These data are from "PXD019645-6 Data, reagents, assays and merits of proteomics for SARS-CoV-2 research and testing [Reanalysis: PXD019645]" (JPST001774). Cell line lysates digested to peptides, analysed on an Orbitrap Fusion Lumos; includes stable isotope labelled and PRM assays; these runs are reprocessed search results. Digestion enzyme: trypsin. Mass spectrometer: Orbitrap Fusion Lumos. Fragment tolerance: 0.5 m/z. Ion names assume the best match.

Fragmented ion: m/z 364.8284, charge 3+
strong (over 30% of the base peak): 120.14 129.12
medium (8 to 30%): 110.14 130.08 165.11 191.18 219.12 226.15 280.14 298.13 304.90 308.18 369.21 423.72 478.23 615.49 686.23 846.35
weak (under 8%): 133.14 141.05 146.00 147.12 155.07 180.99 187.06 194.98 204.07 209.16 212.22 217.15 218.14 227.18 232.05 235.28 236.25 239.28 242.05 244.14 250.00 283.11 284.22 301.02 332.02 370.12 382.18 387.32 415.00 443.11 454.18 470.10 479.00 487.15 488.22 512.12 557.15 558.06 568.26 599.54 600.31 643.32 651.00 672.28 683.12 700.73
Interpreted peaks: 147.12 = y1+, 686.23 = y6+, 846.35 = y7+, 423.72 = y7++, 129.12 = y1-H2O+, 244.14 = y2-NH3+, 219.12 = a2+, 308.18 = y5++ or b5++, 478.23 = y4+ or b4+, 110.14 = imm. H, 120.14 = imm. F
Best candidate: VFC(cam)AHC(cam)GNK
Estimated probability: 95%
Modifications: carbamidomethylation on C3 and carbamidomethylation on C6; Molecular formula: C45H69N15O13S2; Error: -0.6 ppm; Bond coverage: 3 of 8; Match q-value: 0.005; Precursor neutral mass: 1091.463 Da